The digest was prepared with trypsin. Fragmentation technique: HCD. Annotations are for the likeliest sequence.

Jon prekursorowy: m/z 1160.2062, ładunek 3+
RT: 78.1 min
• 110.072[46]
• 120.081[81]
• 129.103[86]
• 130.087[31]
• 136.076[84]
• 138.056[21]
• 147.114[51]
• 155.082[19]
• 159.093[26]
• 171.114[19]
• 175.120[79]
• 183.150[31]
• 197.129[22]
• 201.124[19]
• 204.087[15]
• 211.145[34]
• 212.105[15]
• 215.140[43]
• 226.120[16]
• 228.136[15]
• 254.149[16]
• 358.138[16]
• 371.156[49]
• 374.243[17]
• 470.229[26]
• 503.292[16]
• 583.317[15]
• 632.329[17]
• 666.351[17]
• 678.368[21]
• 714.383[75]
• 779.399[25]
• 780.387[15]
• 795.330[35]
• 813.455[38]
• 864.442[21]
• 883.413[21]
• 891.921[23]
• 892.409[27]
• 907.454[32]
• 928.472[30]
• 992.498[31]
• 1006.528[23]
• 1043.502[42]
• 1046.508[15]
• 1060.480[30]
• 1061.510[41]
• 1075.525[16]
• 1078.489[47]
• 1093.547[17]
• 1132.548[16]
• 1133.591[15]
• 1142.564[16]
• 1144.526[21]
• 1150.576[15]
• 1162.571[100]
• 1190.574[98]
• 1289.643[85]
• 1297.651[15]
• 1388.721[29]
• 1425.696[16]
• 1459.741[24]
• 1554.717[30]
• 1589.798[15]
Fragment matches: immonium F = 120.081; y1-H2O+ = 129.103; y1-NH3+ = 130.087; immonium Y = 136.076; y1+ = 147.114; b2+ = 212.105; internal-AGV = 228.136; b3-NH3+ = 358.138; internal-PSGE = 371.156; y4+ = 374.243; internal-PSGEV = 470.229; y5+ = 503.292; y6+ = 632.329; y7+ = 779.399; b7+ = 795.330; y8+ = 907.454; y9+ = 1006.528; b10-H2O+ = 1060.480; b10+ = 1078.489; y14+ = 1554.717
Rank 1: NPYDGFTPSVPSGEVLTYGDDNFVQFEEAGVK 0.90
Modifications: none
Elemental formula: C157H224N36O54
Theoretical neutral mass: 3477.5889 Da
Intensity explained: 35%
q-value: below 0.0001
Neutral mass: 3477.597 Da
Residues whose order the peaks leave open: N1-P2, Y3-T7, P8-V10, P11-Y18, G19-F23, A29-V31